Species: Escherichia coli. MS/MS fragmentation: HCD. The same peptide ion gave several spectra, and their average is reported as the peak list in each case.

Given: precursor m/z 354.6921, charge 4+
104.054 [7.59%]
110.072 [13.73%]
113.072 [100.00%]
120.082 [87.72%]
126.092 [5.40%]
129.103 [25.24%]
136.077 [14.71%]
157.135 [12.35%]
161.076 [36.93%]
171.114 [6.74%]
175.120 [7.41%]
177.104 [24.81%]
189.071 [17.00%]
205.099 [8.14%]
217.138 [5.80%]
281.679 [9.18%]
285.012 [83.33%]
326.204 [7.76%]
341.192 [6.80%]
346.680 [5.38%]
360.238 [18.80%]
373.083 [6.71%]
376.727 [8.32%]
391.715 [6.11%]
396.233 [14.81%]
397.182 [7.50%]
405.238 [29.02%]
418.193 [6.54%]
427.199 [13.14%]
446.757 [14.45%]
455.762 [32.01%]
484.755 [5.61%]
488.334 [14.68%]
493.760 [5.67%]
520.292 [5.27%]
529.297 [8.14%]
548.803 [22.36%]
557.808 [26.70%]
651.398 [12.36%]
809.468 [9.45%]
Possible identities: {"GMLGFTGTYKGRK": 0.99}
Formula: C63H102N18O17S
Theoretical neutral mass: 1414.7391 Da
Explained intensity: 60%
Taxon: Escherichia coli
Order not shown by the fragments: G1-M2, G11-K13
Assigned peaks:
104.054 [7.59%] immonium M
110.072 [13.73%] unknown
113.072 [100.00%] unknown
120.082 [87.72%] immonium F
126.092 [5.40%] unknown
129.103 [25.24%] y1-18
136.077 [14.71%] immonium Y
157.135 [12.35%] unknown
161.076 [36.93%] a2
171.114 [6.74%] internal LG
175.120 [7.41%] unknown
177.104 [24.81%] internal GF-28
189.071 [17.00%] b2
205.099 [8.14%] internal GF
217.138 [5.80%] unknown
281.679 [9.18%] unknown
285.012 [83.33%] unknown
326.204 [7.76%] y5^2+
341.192 [6.80%] unknown
346.680 [5.38%] unknown
360.238 [18.80%] y3
373.083 [6.71%] unknown
376.727 [8.32%] y6^2+
391.715 [6.11%] unknown
396.233 [14.81%] y7-18^2+
397.182 [7.50%] unknown
405.238 [29.02%] y7^2+
418.193 [6.54%] unknown
427.199 [13.14%] unknown
446.757 [14.45%] y8-18^2+
455.762 [32.01%] y8^2+
484.755 [5.61%] unknown
488.334 [14.68%] y4
493.760 [5.67%] unknown
520.292 [5.27%] y9-18^2+
529.297 [8.14%] y9^2+
548.803 [22.36%] y10-18^2+
557.808 [26.70%] y10^2+
651.398 [12.36%] y5
809.468 [9.45%] y7